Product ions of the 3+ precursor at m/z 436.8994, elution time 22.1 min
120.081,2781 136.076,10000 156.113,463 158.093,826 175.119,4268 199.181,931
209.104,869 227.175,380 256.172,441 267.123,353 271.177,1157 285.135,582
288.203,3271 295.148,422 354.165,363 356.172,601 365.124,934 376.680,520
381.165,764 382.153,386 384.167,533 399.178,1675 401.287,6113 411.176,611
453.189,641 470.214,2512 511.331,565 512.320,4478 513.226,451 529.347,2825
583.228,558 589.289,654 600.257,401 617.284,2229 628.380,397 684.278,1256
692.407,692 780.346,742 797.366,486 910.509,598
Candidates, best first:
* NFHAFYQLLR (prob. 99%)
Modified residues: none
Elemental formula: C63H89N17O14
Precursor error: -0.9 ppm
Matched intensity: 86%
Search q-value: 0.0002
Source protein: Unconventional myosin-Ig (Myo1g, Q5SUA5)
Position in protein: 206-215
Protein's organism: Mus musculus
Neutral mass: 1307.676 Da
Peak assignments: y1 +R at 175.119 | y2 +L at 288.203 | y3 +L at 401.287 | y4 +Q at 529.347 | y5 +Y at 692.407 | y7 +AF at 910.509 | b3 +NFH at 399.178 | b4 +A at 470.214 | b5 +F at 617.284 | b6 +Y at 780.346 | y1-NH3 at 158.093 | y2-NH3 at 271.177 | y4-NH3 at 512.320 | b3-H2O at 381.165 | b3-NH3 at 382.153 | b4-NH3 at 453.189 | b5-NH3 at 600.257 | a5 at 589.289 | internal LL-CO at 199.181 | internal HA at 209.104 | internal LL at 227.175 | internal FH at 285.135 | internal FHA at 356.172 | imm F at 120.081 | imm Y at 136.076

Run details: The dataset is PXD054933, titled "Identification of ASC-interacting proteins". Species sampled: Mus musculus. Sample conditions: material: bone marrow-derived macrophages; genotype: wild type; treatment: LPS plus ATP; dose: LPS 500 ng/mL, ATP 5 mM; extract: anti-ASC immunoprecipitation. Digestion enzyme: trypsin. Instrument and fragmentation method: Q Exactive HF, HCD.